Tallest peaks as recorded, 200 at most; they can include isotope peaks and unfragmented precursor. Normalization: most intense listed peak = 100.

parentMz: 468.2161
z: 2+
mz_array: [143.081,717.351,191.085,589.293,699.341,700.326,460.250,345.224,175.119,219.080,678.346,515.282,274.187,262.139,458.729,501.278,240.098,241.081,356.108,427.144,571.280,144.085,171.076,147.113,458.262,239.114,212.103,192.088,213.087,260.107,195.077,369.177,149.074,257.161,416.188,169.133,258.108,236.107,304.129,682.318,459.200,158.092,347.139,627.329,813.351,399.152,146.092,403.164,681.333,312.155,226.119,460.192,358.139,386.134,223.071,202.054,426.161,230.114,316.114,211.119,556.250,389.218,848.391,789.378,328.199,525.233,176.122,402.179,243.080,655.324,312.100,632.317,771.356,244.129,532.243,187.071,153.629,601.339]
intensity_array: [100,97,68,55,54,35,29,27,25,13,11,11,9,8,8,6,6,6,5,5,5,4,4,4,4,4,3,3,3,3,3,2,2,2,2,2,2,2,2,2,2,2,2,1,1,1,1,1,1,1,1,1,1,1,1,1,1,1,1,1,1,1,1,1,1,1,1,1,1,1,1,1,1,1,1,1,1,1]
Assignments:
- y1, 175.119
- y2, 274.187
- y3, 345.224
- y4, 460.250
- y5, 589.293
- y6, 717.351
- y7, 848.391
- b2, 219.080
- b3, 347.139
- y1-NH3, 158.092
- y2-NH3, 257.161
- y3-NH3, 328.199
- y5-H2O, 571.280
- y6-H2O, 699.341
- y6-NH3, 700.326
- y7-NH3²⁺, 416.188
- a2, 191.085
- DA internal, 187.071
- QE-CO internal, 230.114
- QE-H2O internal, 240.098
- QE internal, 258.108
- MQ internal, 260.107
- EDA internal, 316.114
- y1 isotope, 176.122
- a2 isotope, 192.088
Top candidate: SMQEDAVR 99%
Monoisotopic mass: 934.4178 Da; Precursor error: -0.2 ppm; Explained intensity: 66%; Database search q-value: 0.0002; Source protein: Acetyl-CoA carboxylase (pod-2, H2L0M0); Residues: 446-453; Order not shown by the fragments: none

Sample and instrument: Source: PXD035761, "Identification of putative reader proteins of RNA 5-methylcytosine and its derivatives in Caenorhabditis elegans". The sample derives from Caenorhabditis elegans. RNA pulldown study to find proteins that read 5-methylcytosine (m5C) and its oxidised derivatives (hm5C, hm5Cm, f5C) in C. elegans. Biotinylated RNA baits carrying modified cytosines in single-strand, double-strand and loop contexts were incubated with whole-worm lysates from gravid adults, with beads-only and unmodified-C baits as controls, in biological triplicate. The enzyme used for digestion was trypsin. The measurements were made on Q Exactive. The peak lists were processed by MaxQuant, which moves fragments of known charge to their 1+ m/z.